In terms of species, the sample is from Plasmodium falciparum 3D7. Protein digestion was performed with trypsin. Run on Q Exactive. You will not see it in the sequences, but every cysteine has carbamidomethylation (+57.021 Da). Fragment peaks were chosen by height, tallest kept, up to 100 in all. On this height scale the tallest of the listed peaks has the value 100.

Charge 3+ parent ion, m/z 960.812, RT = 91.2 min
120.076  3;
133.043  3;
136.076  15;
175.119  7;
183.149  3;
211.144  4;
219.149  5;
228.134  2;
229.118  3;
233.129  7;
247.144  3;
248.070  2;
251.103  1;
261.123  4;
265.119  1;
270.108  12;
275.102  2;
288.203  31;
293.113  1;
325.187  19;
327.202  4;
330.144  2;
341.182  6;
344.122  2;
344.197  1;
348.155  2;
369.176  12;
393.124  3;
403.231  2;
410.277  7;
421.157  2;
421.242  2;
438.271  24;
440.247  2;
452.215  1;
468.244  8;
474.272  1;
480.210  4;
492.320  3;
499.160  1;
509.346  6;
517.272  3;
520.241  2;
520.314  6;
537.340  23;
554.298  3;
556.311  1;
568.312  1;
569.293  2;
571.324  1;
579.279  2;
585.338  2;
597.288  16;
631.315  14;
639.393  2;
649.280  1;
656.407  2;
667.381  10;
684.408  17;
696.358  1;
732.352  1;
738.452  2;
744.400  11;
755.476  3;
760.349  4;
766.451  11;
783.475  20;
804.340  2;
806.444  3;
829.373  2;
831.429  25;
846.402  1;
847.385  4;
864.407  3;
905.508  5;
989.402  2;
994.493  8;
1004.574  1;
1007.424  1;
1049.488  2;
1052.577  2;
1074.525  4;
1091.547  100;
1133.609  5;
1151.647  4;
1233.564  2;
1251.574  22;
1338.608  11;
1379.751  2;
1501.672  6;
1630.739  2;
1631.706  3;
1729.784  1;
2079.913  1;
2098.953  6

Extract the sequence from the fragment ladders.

The 3+ precursor ion, m/z 960.812, has neutral mass 2879.414 Da.

y series, read from the C-terminus, beginning at water plus a proton (19.018):
y1 175.119: +156.101 = R
y2 288.203: +113.084 = L/I
y3 403.231: +115.028 = D
y4 517.272: +114.041 = N
y5 631.315: +114.043 = N
y6 744.400: +113.085 = L/I
y7 831.429: +87.029 = S
y8 994.493: +163.064 = Y
y9 1091.547: +97.054 = P
y10 1251.574: +160.027 = C(+57.02)
y11 1338.608: +87.034 = S
y12 1501.672: +163.064 = Y
y14 1729.784: +228.112 = perhaps D + L/I, or E + V, or M + P (order unknown)
The whole peptide (MH+) lies 1150.64 above the last y ion, matching a stretch of undetermined residues

b ions: N-terminus first, starting mass one proton (1.007):
b2 247.144: +246.137 = perhaps F + V (order unknown)
b3 344.197: +97.053 = P
b5 571.324: +227.127 = perhaps A + R, or L/I + N, or Q + V (order unknown)
b6 684.408: +113.084 = L/I
b7 783.475: +99.067 = V
b? 1052.577: +269.102 = a stretch of undetermined residues
b? 1151.647: +99.070 = V
b? 1379.751: +228.104 = perhaps D + L/I, or E + V, or M + P, or N + N (order unknown)

Combined: {246.137}P{227.127}LV{269.102}V{228.104}YSCPYSLNNDLR. These steps give only the mass of each gap. L = Leu or Ile.

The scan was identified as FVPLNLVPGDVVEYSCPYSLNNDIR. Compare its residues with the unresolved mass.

246.137 Da is FV, whose residues add up to 246.137.
227.127 Da is LN, whose residues add up to 227.127.
269.102 Da is PGD, whose residues add up to 269.101.
228.104 Da is VE, whose residues add up to 228.111.
Calculated mass 2879.416 Da; observed 2879.414 Da.

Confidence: 0.99
Ion assignments: 175.119 y1; 288.203 y2; 403.231 y3; 517.272 y4; 631.315 y5; 744.400 y6; 831.429 y7; 994.493 y8; 1091.547 y9; 1251.574 y10; 1338.608 y11; 1501.672 y12; 1729.784 y14; 1049.488 y18++; 247.144 b2; 344.197 b3; 571.324 b5; 684.408 b6; 783.475 b7; 1052.577 b10; 1151.647 b11; 1379.751 b13; 1074.525 y9-NH3; 1233.564 y10-H2O; 554.298 b5-NH3; 667.381 b6-NH3; 766.451 b7-NH3; 219.149 a2; 755.476 a7; 183.149 internal PL-CO; 211.144 internal PL; 228.134 internal LN; 229.118 internal VE; 233.129 internal PY-CO; 248.070 internal SC; 251.103 internal YS; 261.123 internal PY; 265.119 internal EY-CO; 270.108 internal PGD; 275.102 internal EY-H2O; 293.113 internal EY; 325.187 internal PLN; 327.202 internal NLV; 330.144 internal PYS-H2O; 344.122 internal NND; 348.155 internal PYS; 369.176 internal VPGD; 421.157 internal CPY; 438.271 internal PLNL; 468.244 internal PGDVV; 537.340 internal PLNLV; 597.288 internal PGDVVE; 133.043 C(cam) immonium; 136.076 Y immonium